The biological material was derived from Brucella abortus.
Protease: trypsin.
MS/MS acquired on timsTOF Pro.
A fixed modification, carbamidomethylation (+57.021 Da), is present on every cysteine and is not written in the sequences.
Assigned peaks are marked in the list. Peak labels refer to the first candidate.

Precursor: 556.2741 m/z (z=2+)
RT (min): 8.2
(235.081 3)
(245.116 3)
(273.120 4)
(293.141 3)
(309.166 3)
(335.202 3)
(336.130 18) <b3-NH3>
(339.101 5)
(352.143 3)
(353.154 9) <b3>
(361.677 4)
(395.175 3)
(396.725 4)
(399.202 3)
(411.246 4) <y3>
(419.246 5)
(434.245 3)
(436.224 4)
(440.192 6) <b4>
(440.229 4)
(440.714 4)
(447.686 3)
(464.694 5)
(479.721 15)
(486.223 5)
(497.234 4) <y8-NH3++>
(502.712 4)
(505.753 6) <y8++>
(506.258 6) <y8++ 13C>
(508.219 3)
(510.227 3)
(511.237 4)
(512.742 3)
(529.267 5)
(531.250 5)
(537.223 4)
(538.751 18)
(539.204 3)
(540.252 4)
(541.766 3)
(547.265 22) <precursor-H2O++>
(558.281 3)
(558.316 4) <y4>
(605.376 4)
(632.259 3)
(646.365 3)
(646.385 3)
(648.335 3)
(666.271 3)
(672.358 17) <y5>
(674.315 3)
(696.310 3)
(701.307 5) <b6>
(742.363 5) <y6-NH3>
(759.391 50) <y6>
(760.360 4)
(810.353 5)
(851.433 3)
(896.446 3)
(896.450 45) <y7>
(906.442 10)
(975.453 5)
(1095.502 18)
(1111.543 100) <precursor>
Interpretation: TNHSNFHVR [99%]
Mods: none
Formula: C47H70N18O14
Calculated mass: 1110.5319 Da
Error: +1.6 ppm
Share of listed intensity explained: 57%
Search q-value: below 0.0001
Protein: Probable phosphoketolase (BAB2_0836, Q2YK44)
Position in protein: 704-712
Order not shown by the fragments: H7-R9